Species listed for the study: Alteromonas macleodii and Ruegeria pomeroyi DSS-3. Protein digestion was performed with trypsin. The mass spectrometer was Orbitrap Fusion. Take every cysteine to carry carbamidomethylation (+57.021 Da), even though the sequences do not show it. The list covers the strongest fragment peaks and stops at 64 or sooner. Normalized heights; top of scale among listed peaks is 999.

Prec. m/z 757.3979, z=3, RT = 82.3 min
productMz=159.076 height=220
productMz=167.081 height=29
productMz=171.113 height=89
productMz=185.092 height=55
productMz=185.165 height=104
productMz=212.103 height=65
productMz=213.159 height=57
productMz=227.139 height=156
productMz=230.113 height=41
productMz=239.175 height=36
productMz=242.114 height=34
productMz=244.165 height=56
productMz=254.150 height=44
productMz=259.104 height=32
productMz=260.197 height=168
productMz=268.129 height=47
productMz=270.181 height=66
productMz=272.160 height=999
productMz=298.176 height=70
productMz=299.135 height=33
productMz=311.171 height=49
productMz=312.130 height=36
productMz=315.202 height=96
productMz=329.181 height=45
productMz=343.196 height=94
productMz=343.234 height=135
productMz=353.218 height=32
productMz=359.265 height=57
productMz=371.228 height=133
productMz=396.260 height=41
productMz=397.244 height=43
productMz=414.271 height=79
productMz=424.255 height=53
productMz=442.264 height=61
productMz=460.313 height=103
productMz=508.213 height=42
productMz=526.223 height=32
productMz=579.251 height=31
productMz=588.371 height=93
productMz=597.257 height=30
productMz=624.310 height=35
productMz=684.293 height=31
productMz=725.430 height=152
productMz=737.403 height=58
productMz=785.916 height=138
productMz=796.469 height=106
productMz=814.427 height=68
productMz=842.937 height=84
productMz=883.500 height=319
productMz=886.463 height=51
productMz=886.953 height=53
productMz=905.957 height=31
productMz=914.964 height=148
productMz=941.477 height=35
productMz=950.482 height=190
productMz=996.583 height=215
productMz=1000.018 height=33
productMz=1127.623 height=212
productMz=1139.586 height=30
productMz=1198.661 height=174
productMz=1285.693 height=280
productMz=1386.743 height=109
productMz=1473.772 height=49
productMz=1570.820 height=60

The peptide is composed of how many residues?
24 residues in total.

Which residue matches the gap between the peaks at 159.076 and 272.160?
Observed difference: 113.084. Matching residue: leucine or isoleucine (L/I). Residue mass: 113.084.

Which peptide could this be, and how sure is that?
1. TGLVAGSGGPSTSAMLSAHQTVLK (0.99)

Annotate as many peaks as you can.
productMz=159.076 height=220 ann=b(2)
productMz=167.081 height=29 ann=internal PS-H2O
productMz=171.113 height=89 ann=internal GL
productMz=185.092 height=55 ann=internal PS
productMz=185.165 height=104 ann=internal LV-CO
productMz=212.103 height=65 ann=internal GGP
productMz=213.159 height=57 ann=internal LV
productMz=227.139 height=156 ann=?
productMz=230.113 height=41 ann=internal QT
productMz=239.175 height=36 ann=?
productMz=242.114 height=34 ann=internal GPS
productMz=244.165 height=56 ann=a(3)
productMz=254.150 height=44 ann=b(3)-H2O
productMz=259.104 height=32 ann=internal GSGG
productMz=260.197 height=168 ann=y(2)
productMz=268.129 height=47 ann=?
productMz=270.181 height=66 ann=internal GLV
productMz=272.160 height=999 ann=b(3)
productMz=298.176 height=70 ann=?
productMz=299.135 height=33 ann=internal SGGP
productMz=311.171 height=49 ann=internal QTV-H2O
productMz=312.130 height=36 ann=?
productMz=315.202 height=96 ann=?
productMz=329.181 height=45 ann=internal QTV
productMz=343.196 height=94 ann=?
productMz=343.234 height=135 ann=a(4)
productMz=353.218 height=32 ann=b(4)-H2O
productMz=359.265 height=57 ann=y(3)
productMz=371.228 height=133 ann=b(4)
productMz=396.260 height=41 ann=?
productMz=397.244 height=43 ann=?
productMz=414.271 height=79 ann=a(5)
productMz=424.255 height=53 ann=b(5)-H2O
productMz=442.264 height=61 ann=b(5)
productMz=460.313 height=103 ann=y(4)
productMz=508.213 height=42 ann=?
productMz=526.223 height=32 ann=?
productMz=579.251 height=31 ann=?
productMz=588.371 height=93 ann=y(5)
productMz=597.257 height=30 ann=?
productMz=624.310 height=35 ann=?
productMz=684.293 height=31 ann=?
productMz=725.430 height=152 ann=y(6)
productMz=737.403 height=58 ann=?
productMz=785.916 height=138 ann=y(15)(2+)
productMz=796.469 height=106 ann=y(7)
productMz=814.427 height=68 ann=y(16)(2+)
productMz=842.937 height=84 ann=y(17)(2+)
productMz=883.500 height=319 ann=y(8)
productMz=886.463 height=51 ann=?
productMz=886.953 height=53 ann=?
productMz=905.957 height=31 ann=?
productMz=914.964 height=148 ann=y(19)(2+)
productMz=941.477 height=35 ann=y(20)-H2O(2+)
productMz=950.482 height=190 ann=y(20)(2+)
productMz=996.583 height=215 ann=y(9)
productMz=1000.018 height=33 ann=y(21)(2+)
productMz=1127.623 height=212 ann=y(10)
productMz=1139.586 height=30 ann=?
productMz=1198.661 height=174 ann=y(11)
productMz=1285.693 height=280 ann=y(12)
productMz=1386.743 height=109 ann=y(13)
productMz=1473.772 height=49 ann=y(14)
productMz=1570.820 height=60 ann=y(15)

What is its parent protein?
3-oxoacyl-[acyl-carrier-protein] synthase 1 (fabB, Q5LKE1, Ruegeria pomeroyi), residues 98 to 121.

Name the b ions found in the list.
b2, b3, b4 and b5.

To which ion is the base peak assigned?
The m/z 272.160 peak is b(3), meaning the first 3 residues (TGL), charge 1+.